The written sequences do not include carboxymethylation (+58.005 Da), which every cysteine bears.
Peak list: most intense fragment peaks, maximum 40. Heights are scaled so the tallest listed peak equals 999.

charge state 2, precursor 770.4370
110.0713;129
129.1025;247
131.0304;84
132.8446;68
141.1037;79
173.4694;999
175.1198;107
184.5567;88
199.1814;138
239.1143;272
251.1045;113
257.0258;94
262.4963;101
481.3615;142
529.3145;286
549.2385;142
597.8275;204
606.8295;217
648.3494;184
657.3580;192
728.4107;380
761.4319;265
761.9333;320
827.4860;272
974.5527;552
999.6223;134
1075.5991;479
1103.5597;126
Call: LLTHTFVAQPGLSR - secure
Modified residues: none
Chemical formula: C70H114N20O19
Calculated mass: 1538.8569 Da
Cleavages seen: 8 of 13
Protein match: Mitogen-activated protein kinase kinase kinase kinase 5 (MAP4K5, Q9Y4K4)
Organism: Homo sapiens
Observed mass: 1538.859 Da
Ion assignments:
110.0713;129 imm(H)
129.1025;247 ?
131.0304;84 ?
132.8446;68 ?
141.1037;79 ?
173.4694;999 ?
175.1198;107 y1
184.5567;88 ?
199.1814;138 a2
239.1143;272 internal TH
251.1045;113 ?
257.0258;94 ?
262.4963;101 ?
481.3615;142 ?
529.3145;286 y5
549.2385;142 ?
597.8275;204 y11-H2O²⁺
606.8295;217 y11²⁺
648.3494;184 y12-H2O²⁺
657.3580;192 y12²⁺
728.4107;380 y7
761.4319;265 precursor-H2O²⁺
761.9333;320 precursor-NH3²⁺
827.4860;272 y8
974.5527;552 y9
999.6223;134 ?
1075.5991;479 y10
1103.5597;126 ?

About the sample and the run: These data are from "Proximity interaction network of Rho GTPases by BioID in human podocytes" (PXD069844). This one is from Homo sapiens. Sample details: material: immortalized podocytes, streptavidin pulldown; treatment: BioID bait Rac1; genotype: wild type. The sample was digested using trypsin. For these measurements the instrument was Orbitrap Fusion.